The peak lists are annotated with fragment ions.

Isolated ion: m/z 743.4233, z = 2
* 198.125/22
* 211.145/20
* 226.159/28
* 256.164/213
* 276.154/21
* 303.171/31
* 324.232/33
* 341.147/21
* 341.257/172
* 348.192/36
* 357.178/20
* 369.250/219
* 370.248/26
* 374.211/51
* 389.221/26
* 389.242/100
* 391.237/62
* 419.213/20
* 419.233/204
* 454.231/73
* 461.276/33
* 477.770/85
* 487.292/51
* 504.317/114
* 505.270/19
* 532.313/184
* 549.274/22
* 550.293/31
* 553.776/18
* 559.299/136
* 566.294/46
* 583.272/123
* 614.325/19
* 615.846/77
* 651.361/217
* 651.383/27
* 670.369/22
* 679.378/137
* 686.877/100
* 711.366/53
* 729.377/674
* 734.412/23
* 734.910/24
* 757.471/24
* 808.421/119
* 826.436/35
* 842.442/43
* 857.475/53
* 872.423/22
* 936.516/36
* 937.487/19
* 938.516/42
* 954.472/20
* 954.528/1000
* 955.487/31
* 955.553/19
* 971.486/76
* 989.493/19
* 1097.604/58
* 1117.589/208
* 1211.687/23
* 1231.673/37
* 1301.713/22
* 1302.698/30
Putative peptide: no confident match

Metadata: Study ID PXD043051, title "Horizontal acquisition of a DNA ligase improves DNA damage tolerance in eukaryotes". The biological material was derived from Adineta vaga. Sample conditions: material: whole animal soluble protein extract. Cleaved with trypsin. Spectrometer: timsTOF Pro.